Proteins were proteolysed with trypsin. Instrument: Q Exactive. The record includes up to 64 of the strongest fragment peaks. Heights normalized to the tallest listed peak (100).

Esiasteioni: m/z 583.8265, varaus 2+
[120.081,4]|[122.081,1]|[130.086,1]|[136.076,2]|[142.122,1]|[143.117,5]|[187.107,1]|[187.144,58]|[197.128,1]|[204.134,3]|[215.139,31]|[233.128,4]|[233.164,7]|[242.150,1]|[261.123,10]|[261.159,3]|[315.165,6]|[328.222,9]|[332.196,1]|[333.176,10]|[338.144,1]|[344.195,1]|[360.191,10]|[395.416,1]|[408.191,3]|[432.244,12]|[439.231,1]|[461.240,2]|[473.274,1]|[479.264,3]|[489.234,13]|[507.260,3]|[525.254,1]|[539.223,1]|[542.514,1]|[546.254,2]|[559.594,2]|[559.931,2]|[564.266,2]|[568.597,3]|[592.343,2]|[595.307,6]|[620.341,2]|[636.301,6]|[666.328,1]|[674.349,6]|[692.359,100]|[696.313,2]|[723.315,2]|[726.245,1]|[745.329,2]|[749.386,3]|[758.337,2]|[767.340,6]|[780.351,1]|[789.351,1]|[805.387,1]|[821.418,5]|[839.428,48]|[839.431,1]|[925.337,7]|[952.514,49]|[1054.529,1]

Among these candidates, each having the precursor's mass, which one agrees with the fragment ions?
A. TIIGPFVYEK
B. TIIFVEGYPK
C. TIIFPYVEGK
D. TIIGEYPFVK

It is C, TIIFPYVEGK. b and y ions that find a matching peak: 4 for A, 5 for B, 9 for C and 4 for D.

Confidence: high, 99%
Peaks accounted for: 204.134: y2+, 333.176: y3+, 432.244: y4+, 595.307: y5+, 692.359: y6+, 839.431: y7+, 952.514: y8+, 215.139: b2+, 328.222: b3+, 130.086: y1-NH3+, 187.107: y2-NH3+, 315.165: y3-H2O+, 674.349: y6-H2O+, 821.418: y7-H2O+, 197.128: b2-H2O+, 187.144: a2+, 233.128: int. PY-CO, 233.164: int. IF-CO, 261.123: int. PY, 261.159: int. IF, 360.191: int. PYV, 408.191: int. FPY, 489.234: int. PYVE, 507.260: int. FPYV, 546.254: int. PYVEG, 120.081: immonium F, 136.076: immonium Y